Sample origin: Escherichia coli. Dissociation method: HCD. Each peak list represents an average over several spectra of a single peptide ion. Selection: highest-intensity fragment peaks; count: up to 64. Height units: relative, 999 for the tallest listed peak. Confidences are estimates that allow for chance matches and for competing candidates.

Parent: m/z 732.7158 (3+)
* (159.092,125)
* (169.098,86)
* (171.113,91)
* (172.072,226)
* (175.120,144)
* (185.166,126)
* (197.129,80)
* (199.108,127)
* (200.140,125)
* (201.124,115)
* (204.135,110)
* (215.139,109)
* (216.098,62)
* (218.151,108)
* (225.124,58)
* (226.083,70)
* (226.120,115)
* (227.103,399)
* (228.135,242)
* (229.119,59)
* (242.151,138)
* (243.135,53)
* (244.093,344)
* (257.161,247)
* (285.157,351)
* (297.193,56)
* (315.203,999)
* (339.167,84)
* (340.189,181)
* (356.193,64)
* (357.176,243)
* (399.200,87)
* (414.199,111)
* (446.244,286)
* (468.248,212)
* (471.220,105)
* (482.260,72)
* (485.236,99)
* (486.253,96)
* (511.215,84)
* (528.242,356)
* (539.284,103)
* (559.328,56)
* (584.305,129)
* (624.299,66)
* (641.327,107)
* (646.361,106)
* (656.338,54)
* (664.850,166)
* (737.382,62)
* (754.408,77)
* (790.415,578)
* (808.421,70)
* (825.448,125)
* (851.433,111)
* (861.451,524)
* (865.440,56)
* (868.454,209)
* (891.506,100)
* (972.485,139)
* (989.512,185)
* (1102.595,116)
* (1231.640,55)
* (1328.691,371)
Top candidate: (carb)-AGLNEINLPELQAGSSIMPAK 99%
Modified residues: carbamylation on the N-terminus
Chemical formula: C94H158N26O32S
Theoretical neutral mass: 2195.1256 Da
Bonds covered: 16 of 20
Protein match: Aspartate ammonia-lyase (aspA, P0AC38)
Protein's organism: Escherichia coli
Order taken from the database: A1-G2, N7-L8, G14-S15, A20-K21
Assignments: PA internal = 169.098, GL internal = 171.113, b2 = 172.072, PE-CO internal = 199.108, y2-H2O = 200.140, y2-NH3 = 201.124, EI-CO internal = 215.139, AGS internal = 216.098, y2 = 218.151, EI-H2O internal = 225.124, NE-H2O internal = 226.083, PE internal = 227.103, LN internal = 228.135, LQ internal = 242.151, EI internal = 243.135, NE internal = 244.093, a3 = 257.161, b3 = 285.157, y3-H2O = 297.193, y3 = 315.203, LNE-H2O internal = 339.167, LPE internal = 340.189, LNE internal = 357.176, b4 = 399.200, GLNE internal = 414.199, y4 = 446.244, PELQ internal = 468.248, NEIN internal = 471.220, y10-H2O++ = 486.253, b5-NH3 = 511.215, b5 = 528.242, PELQA internal = 539.284, y5 = 559.328, b6-NH3 = 624.299, b6 = 641.327, y6 = 646.361, y13-NH3++ = 656.338, y13++ = 664.850, y8 = 790.415, b8-NH3 = 851.433, y9 = 861.451, b8 = 868.454, y10-NH3 = 972.485, y10 = 989.512, y11 = 1102.595, y12 = 1231.640, y13 = 1328.691